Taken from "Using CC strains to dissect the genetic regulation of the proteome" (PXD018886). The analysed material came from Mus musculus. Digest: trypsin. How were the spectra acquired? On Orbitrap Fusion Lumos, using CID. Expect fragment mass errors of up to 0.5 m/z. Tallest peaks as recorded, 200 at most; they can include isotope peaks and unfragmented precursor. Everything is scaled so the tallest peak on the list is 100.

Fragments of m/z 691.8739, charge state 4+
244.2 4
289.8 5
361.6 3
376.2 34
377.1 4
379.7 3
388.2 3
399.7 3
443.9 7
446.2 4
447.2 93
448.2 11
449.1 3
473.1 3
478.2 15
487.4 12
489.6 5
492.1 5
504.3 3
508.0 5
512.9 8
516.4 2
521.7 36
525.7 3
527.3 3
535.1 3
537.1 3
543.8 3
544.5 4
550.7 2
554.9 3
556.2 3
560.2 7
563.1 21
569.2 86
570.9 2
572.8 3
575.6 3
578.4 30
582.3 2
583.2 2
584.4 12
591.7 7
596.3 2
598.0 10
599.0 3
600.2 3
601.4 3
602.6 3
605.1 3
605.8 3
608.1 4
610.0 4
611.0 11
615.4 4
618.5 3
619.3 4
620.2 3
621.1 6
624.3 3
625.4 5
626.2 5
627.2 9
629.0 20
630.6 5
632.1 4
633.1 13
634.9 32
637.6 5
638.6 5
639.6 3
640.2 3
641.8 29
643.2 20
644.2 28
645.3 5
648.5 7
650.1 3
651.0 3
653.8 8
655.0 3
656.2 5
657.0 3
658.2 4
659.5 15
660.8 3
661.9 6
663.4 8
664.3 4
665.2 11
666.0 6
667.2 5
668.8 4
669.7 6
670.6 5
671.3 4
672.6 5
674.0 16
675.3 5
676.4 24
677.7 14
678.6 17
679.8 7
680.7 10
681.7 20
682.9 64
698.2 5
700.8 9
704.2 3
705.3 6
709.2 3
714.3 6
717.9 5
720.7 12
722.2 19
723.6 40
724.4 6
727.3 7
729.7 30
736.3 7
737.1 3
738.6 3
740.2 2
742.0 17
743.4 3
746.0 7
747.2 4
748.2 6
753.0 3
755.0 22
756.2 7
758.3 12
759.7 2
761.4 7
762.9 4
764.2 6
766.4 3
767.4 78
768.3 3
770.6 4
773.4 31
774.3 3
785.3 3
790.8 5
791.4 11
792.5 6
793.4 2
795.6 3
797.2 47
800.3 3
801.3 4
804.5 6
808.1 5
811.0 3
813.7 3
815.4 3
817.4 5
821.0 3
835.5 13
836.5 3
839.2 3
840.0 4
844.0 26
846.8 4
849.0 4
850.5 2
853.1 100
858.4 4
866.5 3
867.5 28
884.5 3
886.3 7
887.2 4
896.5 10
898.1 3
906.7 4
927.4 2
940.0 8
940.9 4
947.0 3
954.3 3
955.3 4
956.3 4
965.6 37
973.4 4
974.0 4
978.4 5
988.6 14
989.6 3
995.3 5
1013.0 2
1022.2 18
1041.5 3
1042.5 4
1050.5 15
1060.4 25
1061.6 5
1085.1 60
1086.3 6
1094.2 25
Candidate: (tmt)-QWVDQSSPVLLDNPVLGSMAK(tmt) and a sodium ion in place of a proton (+21.982 Da), position not fixed by the fragments
Probability correct: 0.90
Protein's organism: Mus musculus
Peak assignments: 376.2 y1 | 447.2 y2 | 578.4 y3 | 665.2 y4 | 722.2 y5 | 835.5 y6 | 641.8 y10++ | 755.0 y12++ | 853.1 y14++ | 896.5 y15++ | 643.2 b3 | 758.3 b4 | 1060.4 b7 | 742.0 b11++ | 867.5 b13++ | 965.6 b15++ | 1022.2 b16++ | 1050.5 b17++ | 1094.2 b18++ | 676.4 b10-H2O++ | 1085.1 b18-H2O++ | 377.1 y1 M+1 | 448.2 y2 M+1 | 666.0 y4 M+1 | 836.5 y6 M+1